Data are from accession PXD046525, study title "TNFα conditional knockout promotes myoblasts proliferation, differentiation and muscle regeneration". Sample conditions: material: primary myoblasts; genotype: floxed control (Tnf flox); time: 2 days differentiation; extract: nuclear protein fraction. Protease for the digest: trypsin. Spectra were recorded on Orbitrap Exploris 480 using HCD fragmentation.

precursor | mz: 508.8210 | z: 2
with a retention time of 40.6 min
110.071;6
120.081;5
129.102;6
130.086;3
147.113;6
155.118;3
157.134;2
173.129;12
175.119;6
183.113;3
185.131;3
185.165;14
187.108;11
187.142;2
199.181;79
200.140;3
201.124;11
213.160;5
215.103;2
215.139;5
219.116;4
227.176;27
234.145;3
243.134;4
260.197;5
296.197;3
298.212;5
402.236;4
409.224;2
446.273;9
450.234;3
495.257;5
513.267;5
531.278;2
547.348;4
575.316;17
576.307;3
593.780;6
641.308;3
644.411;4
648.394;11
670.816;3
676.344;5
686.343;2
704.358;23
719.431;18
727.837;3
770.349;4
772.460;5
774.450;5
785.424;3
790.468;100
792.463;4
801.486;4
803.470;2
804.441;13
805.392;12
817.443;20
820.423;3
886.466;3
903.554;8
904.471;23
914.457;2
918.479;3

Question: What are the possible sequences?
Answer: {"LIAATTSVLK": "firm, 99%"}

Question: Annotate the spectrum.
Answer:
y1-H2O 129.102
y1-NH3 130.086
y1 147.113
int. VL-CO 185.165
int. SV 187.108
a2 199.181
int. VL 213.160
b2 227.176
y2 260.197
b3 298.212
y5 547.348
y6 648.394
y7 719.431
y8-H2O 772.460
y8 790.468
y9 903.554
Probable second peptide in the scan: LSLEEGLTR [z=2] - y1 175.119, b2 201.124, y4 446.273, y5 575.316, y6 704.358, y7 817.443, y8 904.471